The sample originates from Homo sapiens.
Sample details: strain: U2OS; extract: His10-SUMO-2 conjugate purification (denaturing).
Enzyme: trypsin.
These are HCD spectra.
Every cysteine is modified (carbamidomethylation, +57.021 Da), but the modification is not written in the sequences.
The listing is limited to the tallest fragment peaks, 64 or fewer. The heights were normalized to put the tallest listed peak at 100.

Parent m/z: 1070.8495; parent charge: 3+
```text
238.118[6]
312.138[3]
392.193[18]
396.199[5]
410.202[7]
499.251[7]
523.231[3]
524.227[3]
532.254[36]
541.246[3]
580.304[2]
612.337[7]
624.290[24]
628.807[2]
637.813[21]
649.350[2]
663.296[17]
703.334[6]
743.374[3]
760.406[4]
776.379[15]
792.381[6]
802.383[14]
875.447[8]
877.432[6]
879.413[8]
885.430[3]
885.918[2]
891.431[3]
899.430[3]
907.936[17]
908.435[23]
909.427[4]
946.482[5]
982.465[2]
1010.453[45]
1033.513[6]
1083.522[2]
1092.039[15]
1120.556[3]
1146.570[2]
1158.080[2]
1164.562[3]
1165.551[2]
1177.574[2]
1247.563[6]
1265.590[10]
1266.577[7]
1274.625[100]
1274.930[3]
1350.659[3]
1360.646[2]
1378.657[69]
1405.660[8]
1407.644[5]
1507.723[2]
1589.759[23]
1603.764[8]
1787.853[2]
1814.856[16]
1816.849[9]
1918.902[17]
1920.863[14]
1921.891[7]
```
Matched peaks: y4 at 532.254; y5 +M at 663.296; y6 +L at 776.379; y7 +V at 875.447; y8 +A at 946.482; y9 +S at 1033.513; y10 +S at 1120.556; y11 +G at 1177.574; y12 +P at 1274.625; y12^2+ at 637.813; y13 +M at 1405.660; y13^2+ at 703.334; y15 +PT at 1603.764; y15^2+ at 802.383; y17 +PN at 1814.856; y17^2+ at 907.936; y21^2+ at 1092.039; y12-H2O^2+ at 628.807; y17-NH3^2+ at 899.430; y21-NH3^2+ at 1083.522; b3-H2O at 396.199; b5-H2O at 624.290; b7-H2O at 792.381; b8-H2O at 879.413; b9-H2O at 1010.453; b12-H2O at 1265.590; b12-NH3 at 1266.577; b13-H2O at 1378.657; b15-H2O at 1589.759; b17-H2O at 1787.853; b18-H2O at 1918.902; PNPT internal at 410.202; PGSSAV internal at 499.251; PNPTM internal at 541.246; PGTLPN internal at 580.304; y17^2+ iso1 at 908.435
Ranked matches:
1. Q(+0.98)RQPMPASMPGTLPNPTMPGSSAVLMPMER (0.80)
2. anything else (0.20)